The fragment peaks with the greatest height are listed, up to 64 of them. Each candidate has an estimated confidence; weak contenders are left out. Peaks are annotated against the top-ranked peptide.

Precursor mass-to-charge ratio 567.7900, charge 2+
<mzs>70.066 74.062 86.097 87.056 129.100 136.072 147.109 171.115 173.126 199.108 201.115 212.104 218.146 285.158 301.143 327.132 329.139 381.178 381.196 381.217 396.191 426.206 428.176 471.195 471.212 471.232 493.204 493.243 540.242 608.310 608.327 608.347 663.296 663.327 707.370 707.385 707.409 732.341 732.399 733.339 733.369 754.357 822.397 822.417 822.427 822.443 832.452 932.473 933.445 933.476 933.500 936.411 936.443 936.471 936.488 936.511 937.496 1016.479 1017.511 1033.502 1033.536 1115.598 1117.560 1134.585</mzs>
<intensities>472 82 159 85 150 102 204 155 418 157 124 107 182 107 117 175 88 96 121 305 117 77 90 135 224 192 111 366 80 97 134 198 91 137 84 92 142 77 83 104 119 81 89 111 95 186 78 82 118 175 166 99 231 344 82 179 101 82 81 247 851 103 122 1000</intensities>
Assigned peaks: 147.109 = y1, 218.146 = y2, 381.217 = y3, 608.347 = y5, 707.409 = y6, 822.443 = y7, 936.471 = y8, 1033.536 = y9, 199.108 = b2, 428.176 = b4, 754.357 = b7, 129.100 = y1-H2O, 1016.479 = y9-NH3, 74.062 = a1, 171.115 = a2, 285.158 = a3, 1134.585 = precursor, 327.132 = internal PND, 540.242 = internal PNDVN, 70.066 = imm. P, 86.097 = imm. L/I, 87.056 = imm. N
Top hit: TPNDVNIYAK (near certain)
Formula: C50H79N13O17
Calculated mass: 1133.5717 Da
Intensity explained: 49%
Cleavages seen: 8 of 9
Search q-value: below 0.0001
Measured neutral mass: 1133.565 Da
Order not shown by the fragments: N6-I7

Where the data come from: Experimental condition: organism: Lactobacillus reuteri; strain: ATCC 23272; material: cell pellet; time: 60 h growth; medium: MRS broth, anaerobic. Proteins were subjected to digestion with trypsin. The peptides were measured on TripleTOF 5600.